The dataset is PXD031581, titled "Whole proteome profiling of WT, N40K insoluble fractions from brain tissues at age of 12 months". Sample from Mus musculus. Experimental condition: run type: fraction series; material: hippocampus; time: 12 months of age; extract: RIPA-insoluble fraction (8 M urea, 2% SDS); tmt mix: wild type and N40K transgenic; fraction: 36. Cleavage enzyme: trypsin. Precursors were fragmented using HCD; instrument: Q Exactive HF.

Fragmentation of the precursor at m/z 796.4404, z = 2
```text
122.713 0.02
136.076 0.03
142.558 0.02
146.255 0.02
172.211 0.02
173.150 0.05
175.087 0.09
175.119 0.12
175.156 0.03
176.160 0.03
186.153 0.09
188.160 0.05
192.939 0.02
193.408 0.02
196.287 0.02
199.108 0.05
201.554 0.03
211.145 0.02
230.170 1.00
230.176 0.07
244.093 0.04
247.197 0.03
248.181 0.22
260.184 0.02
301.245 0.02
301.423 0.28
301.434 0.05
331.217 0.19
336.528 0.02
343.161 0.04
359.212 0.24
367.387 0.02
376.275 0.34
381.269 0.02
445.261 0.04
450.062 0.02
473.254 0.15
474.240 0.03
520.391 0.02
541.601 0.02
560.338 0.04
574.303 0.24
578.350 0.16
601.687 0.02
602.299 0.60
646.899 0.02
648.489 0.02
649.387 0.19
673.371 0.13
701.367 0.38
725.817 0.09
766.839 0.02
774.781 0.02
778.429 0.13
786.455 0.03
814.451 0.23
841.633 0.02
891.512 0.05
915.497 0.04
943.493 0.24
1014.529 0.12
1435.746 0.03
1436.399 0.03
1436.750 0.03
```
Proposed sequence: [TMT6plex]-ENEVLEAW[Oxidation]K[TMT6plex] (confidence 0.90)
Mods: a TMT 6/10/11-plex tag on the N-terminus, oxidation on W8 and a TMT 6/10/11-plex tag on K9
Elemental formula: C66[13C]8H116N14[15N]2O22
Explained intensity: 71%
Cleavages seen: 8 of 8
From protein: Spectrin beta chain, non-erythrocytic 1 (Sptbn1, Q62261)
Position in protein: 1886-1894
Taxon: Mus musculus
Neutral mass: 1590.866 Da
Assigned peaks: [(230.170, "cleaved tag"), (602.299, "b3"), (701.367, "b4"), (376.275, "y1"), (359.212, "b1"), (574.303, "a3"), (943.493, "b6"), (814.451, "b5"), (649.387, "y3"), (331.217, "a1"), (578.350, "y2"), (473.254, "b2"), (673.371, "a4"), (778.429, "y4"), (1014.529, "b7"), (891.512, "y5"), (343.161, "int. NEV"), (445.261, "a2"), (244.093, "int. NE"), (560.338, "y2-H2O"), (915.497, "a6"), (786.455, "a5")]